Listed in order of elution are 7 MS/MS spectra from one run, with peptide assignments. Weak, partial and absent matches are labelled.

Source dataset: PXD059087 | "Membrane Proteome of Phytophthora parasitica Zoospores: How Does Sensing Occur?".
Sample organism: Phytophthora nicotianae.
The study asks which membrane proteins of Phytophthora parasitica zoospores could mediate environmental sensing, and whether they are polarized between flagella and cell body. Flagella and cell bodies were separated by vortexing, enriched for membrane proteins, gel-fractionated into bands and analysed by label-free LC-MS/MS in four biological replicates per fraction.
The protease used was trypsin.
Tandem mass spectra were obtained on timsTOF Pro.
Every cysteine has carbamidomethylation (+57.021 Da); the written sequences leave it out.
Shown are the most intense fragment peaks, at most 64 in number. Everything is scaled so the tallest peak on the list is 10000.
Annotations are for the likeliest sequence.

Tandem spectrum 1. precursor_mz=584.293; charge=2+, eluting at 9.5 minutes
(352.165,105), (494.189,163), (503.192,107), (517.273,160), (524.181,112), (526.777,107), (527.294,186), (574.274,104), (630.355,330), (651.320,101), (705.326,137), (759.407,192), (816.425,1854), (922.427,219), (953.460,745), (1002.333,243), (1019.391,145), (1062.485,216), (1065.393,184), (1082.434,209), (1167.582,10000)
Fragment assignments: [(517.273, "y5"), (630.355, "y6"), (759.407, "y7"), (816.425, "y8"), (526.777, "y10++"), (352.165, "b3"), (651.320, "b6"), (922.427, "b9"), (705.326, "b7-NH3"), (1167.582, "prec")]
Best match: DVHGQ[+0.9840]IAAEAR, almost certain, 99%
Intensity explained: 85%

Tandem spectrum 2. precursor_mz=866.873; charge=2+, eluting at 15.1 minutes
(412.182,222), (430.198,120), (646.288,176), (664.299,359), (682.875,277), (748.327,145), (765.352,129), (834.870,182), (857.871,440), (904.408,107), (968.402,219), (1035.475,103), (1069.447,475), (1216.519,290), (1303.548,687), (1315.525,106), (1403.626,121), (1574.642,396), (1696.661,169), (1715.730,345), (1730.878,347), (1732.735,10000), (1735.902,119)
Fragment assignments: [(968.402, "y9"), (1069.447, "y10"), (1216.519, "y11"), (1303.548, "y12"), (1574.642, "y15"), (430.198, "b5"), (664.299, "b7"), (765.352, "b8"), (904.408, "y9-CH4SO"), (412.182, "b5-H2O"), (646.288, "b7-H2O"), (748.327, "b8-NH3"), (834.870, "prec-CH4SO++"), (857.871, "prec-H2O++"), (1732.735, "prec")]
Best match: ASN[+0.9840]GVSFTTEGDM[+15.9949]ASNK, more likely than not, 80%

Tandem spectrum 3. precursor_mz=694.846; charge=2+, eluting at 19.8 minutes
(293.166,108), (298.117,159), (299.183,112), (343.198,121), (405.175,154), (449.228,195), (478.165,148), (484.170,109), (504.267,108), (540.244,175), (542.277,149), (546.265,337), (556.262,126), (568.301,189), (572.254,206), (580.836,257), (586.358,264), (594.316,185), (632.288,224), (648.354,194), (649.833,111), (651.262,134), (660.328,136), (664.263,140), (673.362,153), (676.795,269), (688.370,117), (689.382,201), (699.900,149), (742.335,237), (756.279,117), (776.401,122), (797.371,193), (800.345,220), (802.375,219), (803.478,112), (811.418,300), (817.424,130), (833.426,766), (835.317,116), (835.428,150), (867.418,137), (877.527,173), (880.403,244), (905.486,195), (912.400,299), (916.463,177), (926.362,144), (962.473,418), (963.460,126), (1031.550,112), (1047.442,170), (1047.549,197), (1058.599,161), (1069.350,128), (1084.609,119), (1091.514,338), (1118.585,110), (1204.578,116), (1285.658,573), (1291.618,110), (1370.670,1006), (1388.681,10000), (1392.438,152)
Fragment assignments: [(776.401, "y7"), (833.426, "y8"), (962.473, "y9"), (1091.514, "y10"), (546.265, "y10++"), (1204.578, "y11"), (1291.618, "y12"), (556.262, "b5"), (742.335, "b7"), (1388.681, "prec")]
Best match: PSLEEGEGIAVCK, highly likely, 85%
Intensity explained: 55%
Cleavage: one end was not made by the enzyme

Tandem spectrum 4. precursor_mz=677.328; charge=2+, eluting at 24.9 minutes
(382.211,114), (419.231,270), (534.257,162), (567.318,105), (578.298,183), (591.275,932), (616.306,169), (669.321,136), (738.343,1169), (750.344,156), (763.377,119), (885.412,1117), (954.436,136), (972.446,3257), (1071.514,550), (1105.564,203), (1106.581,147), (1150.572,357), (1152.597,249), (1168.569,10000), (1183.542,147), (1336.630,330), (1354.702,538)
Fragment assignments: [(419.231, "y4"), (534.257, "y5"), (591.275, "y6"), (738.343, "y7"), (885.412, "y8"), (972.446, "y9"), (1071.514, "y10"), (1168.569, "y11"), (382.211, "b4"), (616.306, "b6"), (763.377, "b7"), (954.436, "y9-H2O"), (578.298, "int(PVSFF)")]
Best match: GQPVSFFGN[+0.9840]GNTK, highly likely, 95%
Intensity explained: 88%

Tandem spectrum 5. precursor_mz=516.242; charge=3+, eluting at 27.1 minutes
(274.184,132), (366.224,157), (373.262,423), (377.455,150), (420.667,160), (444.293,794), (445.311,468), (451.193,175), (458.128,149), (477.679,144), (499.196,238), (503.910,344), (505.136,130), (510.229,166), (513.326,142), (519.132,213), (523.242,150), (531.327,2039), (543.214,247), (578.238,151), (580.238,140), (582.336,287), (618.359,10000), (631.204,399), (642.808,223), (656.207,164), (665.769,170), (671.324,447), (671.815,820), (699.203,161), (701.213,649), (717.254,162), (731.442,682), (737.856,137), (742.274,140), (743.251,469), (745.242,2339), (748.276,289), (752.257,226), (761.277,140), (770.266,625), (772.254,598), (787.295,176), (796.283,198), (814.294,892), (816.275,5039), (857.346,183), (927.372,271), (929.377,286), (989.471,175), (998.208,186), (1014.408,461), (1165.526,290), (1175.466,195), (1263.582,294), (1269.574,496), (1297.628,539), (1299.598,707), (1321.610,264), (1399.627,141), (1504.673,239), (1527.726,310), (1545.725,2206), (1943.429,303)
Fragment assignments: [(274.184, "y2"), (373.262, "y3"), (444.293, "y4"), (531.327, "y5"), (618.359, "y6"), (731.442, "y7"), (366.224, "y7++"), (671.815, "y13++"), (631.204, "b6"), (745.242, "b7"), (816.275, "b8"), (510.229, "prec-H2O+++")]
Best match: GFGTDENALSSAVVR with an aluminium ion in place of three protons (+23.958 Da) (unlocalised), highly likely, 90%

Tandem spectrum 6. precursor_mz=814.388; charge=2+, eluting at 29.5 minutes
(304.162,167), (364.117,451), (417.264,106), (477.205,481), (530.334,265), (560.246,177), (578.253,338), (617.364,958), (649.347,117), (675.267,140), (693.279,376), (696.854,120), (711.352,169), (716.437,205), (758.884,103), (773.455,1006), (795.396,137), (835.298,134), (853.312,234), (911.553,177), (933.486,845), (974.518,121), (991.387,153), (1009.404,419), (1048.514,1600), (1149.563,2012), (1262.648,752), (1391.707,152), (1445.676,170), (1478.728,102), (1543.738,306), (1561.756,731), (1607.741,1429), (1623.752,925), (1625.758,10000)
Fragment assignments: [(304.162, "y2"), (530.334, "y4"), (617.364, "y5"), (716.437, "y6"), (773.455, "y7"), (933.486, "y8"), (1048.514, "y9"), (1149.563, "y10"), (1262.648, "y11"), (1391.707, "y12"), (1478.728, "y13"), (364.117, "b3"), (477.205, "b4"), (578.253, "b5"), (693.279, "b6"), (853.312, "b7"), (1009.404, "b9"), (560.246, "b5-H2O"), (675.267, "b6-H2O"), (835.298, "b7-H2O"), (991.387, "b9-H2O"), (1625.758, "prec")]
Best match: M[+15.9949]SELTDCGVSLLER via the M+2 peak, almost certain, 99%
Intensity explained: 82%

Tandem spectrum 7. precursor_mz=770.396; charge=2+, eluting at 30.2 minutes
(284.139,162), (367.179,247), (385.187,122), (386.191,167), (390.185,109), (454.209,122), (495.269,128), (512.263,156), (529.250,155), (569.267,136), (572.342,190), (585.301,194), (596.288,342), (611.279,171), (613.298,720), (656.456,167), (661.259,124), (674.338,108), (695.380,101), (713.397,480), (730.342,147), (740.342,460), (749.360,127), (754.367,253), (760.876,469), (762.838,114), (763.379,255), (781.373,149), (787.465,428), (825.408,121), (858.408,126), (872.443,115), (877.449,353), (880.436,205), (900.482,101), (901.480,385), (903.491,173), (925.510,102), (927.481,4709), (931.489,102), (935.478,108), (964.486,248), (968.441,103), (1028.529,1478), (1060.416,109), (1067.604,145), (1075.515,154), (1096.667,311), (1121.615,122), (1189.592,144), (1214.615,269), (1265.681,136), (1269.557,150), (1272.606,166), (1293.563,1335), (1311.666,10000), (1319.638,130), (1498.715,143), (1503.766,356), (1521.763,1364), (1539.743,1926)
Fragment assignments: [(572.342, "y5"), (927.481, "y8"), (1028.529, "y9"), (1214.615, "y10"), (1311.666, "y11"), (613.298, "b5"), (968.441, "b8"), (585.301, "a5"), (284.139, "int(PW)"), (367.179, "int(PWT-H2O)"), (385.187, "int(PWT)")]
Best match: DLPWTPEEPQTVK, more likely than not, 80%